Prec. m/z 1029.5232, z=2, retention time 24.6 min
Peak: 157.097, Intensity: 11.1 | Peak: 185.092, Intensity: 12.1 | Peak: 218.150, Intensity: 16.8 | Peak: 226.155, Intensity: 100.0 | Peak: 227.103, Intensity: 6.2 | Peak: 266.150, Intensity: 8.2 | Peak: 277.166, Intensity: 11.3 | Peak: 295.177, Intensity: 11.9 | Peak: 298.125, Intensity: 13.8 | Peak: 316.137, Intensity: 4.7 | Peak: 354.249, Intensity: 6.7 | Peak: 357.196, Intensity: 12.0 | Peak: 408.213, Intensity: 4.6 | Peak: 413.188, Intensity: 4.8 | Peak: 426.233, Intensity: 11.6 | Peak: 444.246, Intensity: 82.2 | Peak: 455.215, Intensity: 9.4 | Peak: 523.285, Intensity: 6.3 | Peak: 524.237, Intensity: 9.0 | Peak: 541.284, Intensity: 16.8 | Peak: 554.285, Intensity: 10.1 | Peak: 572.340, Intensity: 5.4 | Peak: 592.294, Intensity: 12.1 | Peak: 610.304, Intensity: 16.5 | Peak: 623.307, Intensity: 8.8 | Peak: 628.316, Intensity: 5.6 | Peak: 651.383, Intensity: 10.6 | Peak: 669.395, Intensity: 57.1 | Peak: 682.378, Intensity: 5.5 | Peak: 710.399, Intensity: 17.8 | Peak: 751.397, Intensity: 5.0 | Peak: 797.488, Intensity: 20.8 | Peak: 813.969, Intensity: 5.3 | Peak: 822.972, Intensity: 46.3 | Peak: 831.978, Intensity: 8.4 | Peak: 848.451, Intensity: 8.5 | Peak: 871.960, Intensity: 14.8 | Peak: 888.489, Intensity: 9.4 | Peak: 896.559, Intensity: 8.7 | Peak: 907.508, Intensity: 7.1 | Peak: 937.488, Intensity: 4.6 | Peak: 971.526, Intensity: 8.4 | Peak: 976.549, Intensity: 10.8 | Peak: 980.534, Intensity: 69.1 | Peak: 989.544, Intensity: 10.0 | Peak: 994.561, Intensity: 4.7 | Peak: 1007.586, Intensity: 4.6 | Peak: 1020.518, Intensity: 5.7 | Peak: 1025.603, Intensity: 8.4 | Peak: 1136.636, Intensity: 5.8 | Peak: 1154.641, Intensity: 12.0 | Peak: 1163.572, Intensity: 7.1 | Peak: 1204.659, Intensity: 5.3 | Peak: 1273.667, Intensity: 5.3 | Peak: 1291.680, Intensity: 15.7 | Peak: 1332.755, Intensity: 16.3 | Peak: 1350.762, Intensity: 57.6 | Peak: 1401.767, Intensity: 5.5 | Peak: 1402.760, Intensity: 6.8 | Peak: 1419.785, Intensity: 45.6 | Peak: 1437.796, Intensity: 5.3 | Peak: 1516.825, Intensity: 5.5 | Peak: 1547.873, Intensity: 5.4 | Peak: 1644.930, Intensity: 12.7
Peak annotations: 218.150 y2 +AK | 444.246 y4 +PE | 572.340 y5 +K | 669.395 y6 +P | 797.488 y7 +K | 896.559 y8 +V | 1025.603 y9 +E | 1154.641 y10 +E | 1350.762 y12 +PV | 871.960 y15²⁺ +PKS(+79.97) | 937.488 y16²⁺ +M | 185.092 b2 +SP | 316.137 b3 +M | 413.188 b4 +P | 541.284 b5 +K | 426.233 y4-H2O | 651.383 y6-H2O | 1007.586 y9-H2O | 1136.636 y10-H2O | 1332.755 y12-H2O | 1419.785 y13-H3PO4 | 710.399 y13-H3PO4²⁺ | 1547.873 y14-H3PO4 | 1644.930 y15-H3PO4 | 822.972 y15-H3PO4²⁺ | 888.489 y16-H3PO4²⁺ | 298.125 b3-H2O | 610.304 b6-H3PO4 | 1163.572 b11-H3PO4 | 1291.680 b12-H3PO4 | 1516.825 b14-H3PO4 | 157.097 a2 | 980.534 precursor-H3PO4²⁺ | 1020.518 precursor-H2O²⁺ | 226.155 internal PK | 227.103 internal PE | 354.249 internal KPK | 357.196 internal MPK | 455.215 internal PVEE | 523.285 internal PKPEA | 554.285 internal PVEEV | 682.378 internal PVEEVK
Match: SPMPKS(+79.97)PVEEVKPKPEAK, secure
Modifications: phosphorylation on S6
Formula: C88H149N22O30PS
Calculated monoisotopic mass: 2057.0268 Da
Error: +2.4 ppm
Matched intensity: 83%
Protein match: Neurofilament medium polypeptide (Nefm, P08553)
Species: Mus musculus
Order not shown by the fragments: S1-P2, P7-V8, P15-E16, A17-K18

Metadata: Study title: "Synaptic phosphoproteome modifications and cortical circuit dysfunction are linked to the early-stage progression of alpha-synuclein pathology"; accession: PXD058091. Sample species: Mus musculus. Enzymatic digestion was performed using trypsin. The mass spectrometer used was Orbitrap Fusion Lumos, with HCD as the fragmentation method.